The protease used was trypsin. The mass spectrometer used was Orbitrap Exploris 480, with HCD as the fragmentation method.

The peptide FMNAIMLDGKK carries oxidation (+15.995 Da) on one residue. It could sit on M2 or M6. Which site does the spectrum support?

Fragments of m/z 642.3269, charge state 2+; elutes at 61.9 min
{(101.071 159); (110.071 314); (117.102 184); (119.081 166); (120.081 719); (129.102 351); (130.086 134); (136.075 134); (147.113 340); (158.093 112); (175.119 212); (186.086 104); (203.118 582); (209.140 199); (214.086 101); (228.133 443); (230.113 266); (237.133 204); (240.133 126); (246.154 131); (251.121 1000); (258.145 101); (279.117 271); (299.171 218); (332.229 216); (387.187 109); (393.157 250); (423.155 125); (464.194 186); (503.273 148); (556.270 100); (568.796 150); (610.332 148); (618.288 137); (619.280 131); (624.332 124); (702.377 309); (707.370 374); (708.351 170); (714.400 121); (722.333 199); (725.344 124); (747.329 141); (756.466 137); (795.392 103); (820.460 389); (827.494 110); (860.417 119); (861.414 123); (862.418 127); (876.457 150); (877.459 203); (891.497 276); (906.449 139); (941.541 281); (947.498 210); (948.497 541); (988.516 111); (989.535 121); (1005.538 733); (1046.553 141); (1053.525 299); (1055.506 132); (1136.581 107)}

The site is M6: FMNAIM[+15.9949]LDGKK. The evidence from y6 at 707.370, y7 at 820.460 and y9 at 1005.538 fits M6 and not M2.

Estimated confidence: 99%
Annotated peaks: 251.12 = a2, 1005.54 = y9, 120.08 = immonium F, 820.46 = y7, 707.37 = y6, 129.10 = y1-H2O, 147.11 = y1, 941.54 = y9-CH4SO, 891.50 = y8, 279.12 = b2, 393.16 = b3, 299.17 = internal-NAI, 332.23 = y3, 464.19 = b4, 568.80 = y10++, 503.27 = y9++, 610.33 = p-CH4SO++, 756.47 = y7-CH4SO, 130.09 = y1-NH3, 988.52 = y9-NH3, 827.49 = y8-CH4SO, 1136.58 = y10